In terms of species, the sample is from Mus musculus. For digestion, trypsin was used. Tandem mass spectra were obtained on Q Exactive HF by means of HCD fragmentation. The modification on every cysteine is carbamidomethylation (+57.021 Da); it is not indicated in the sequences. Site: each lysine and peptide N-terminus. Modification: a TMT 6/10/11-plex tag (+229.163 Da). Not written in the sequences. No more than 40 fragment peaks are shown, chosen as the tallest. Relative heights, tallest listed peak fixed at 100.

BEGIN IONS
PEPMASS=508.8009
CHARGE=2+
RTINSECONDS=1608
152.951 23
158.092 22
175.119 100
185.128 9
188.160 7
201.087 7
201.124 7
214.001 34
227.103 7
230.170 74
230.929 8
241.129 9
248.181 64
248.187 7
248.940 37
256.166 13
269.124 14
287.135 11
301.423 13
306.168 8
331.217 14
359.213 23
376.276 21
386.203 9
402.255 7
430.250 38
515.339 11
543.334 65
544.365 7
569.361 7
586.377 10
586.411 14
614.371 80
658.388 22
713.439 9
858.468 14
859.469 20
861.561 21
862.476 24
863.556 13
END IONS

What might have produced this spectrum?
1. EALAVER 99%

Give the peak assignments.
175.119 [y1] | 614.371 [b4] | 230.170 [whole tag] | 543.334 [b3] | 430.250 [b2] | 359.213 [b1] | 158.092 [y1-NH3] | 658.388 [y6] | 331.217 [a1] | 256.166 [int. ALA] | 287.135 [y2-NH3] | 515.339 [a3] | 586.377 [a4] | 713.439 [b5] | 386.203 [y3-NH3] | 185.128 [int. AL] | 402.255 [a2]

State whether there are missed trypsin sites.
It has none.

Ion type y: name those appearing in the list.
y1 and y6.

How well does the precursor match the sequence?
The computed m/z is 508.8005; the error is therefore +0.7 ppm.

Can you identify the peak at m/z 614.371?
The peak at m/z 614.371 comes from b4, that is, the first 4 residues (EALA), charge 1+.